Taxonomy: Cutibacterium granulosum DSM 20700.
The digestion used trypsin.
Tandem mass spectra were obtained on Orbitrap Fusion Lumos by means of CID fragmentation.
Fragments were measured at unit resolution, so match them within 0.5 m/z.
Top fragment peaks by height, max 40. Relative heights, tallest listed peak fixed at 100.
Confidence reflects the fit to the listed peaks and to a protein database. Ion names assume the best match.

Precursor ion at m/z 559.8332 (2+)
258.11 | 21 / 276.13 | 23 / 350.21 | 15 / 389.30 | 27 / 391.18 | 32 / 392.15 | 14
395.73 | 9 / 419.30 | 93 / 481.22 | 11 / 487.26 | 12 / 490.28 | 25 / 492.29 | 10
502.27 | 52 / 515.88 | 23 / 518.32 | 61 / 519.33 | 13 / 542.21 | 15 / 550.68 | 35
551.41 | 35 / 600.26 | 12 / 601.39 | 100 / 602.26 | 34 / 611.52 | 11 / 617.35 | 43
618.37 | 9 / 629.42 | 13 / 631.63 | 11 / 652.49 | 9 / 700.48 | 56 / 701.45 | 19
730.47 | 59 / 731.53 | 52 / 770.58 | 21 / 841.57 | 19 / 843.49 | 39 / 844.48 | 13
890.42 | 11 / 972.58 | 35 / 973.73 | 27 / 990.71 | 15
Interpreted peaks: y2-H2O = 258.11, y2 = 276.13, y3 = 389.30, b4 or y7++ = 419.30, a5 = 490.28, y4 = 502.27, b5 = 518.32, b5 13C = 519.33, precursor-H2O++ = 550.68, b6-NH3 = 600.26, y5 = 601.39, y5 13C = 602.26, b6 = 617.35, b6 13C = 618.37, y6 = 700.48, y6 13C = 701.45, b7 = 730.47, b8 = 843.49, b8 13C = 844.48, b9 = 972.58, b9 13C = 973.73
Top hit: (-17.03)-QGLHVVLLEK
P(correct): 99%
Runners-up: none found
Elemental formula: C52H87N13O14
Monoisotopic mass: 1117.6495 Da
Share of listed intensity explained: 70%
Backbone bonds with an ion: 6 of 9
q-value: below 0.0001
Measured neutral mass: 1117.652 Da
Order not shown by the fragments: Q1-H4